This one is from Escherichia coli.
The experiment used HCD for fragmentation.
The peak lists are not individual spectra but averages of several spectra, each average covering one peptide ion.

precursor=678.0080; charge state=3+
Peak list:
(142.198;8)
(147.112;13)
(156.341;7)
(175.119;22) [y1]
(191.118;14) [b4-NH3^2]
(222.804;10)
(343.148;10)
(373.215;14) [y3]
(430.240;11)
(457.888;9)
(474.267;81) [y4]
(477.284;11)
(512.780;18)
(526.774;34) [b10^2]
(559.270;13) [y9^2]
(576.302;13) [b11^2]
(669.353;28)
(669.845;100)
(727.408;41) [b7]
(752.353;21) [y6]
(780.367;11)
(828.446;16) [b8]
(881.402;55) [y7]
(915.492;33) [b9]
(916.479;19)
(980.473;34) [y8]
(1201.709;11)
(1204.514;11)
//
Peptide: ARGITIN[Deamidated]TSHVEYDTPTR
Posterior probability: 99%
Also possible: none close
Modified residues: deamidation on N7; Formula: C86H138N26O31; Monoisotopic mass: 2031.0021 Da; Explained intensity: 58%; Cleavages seen: 9 of 17; Order not shown by the fragments: A1-N7, Y13-D14, P16-T17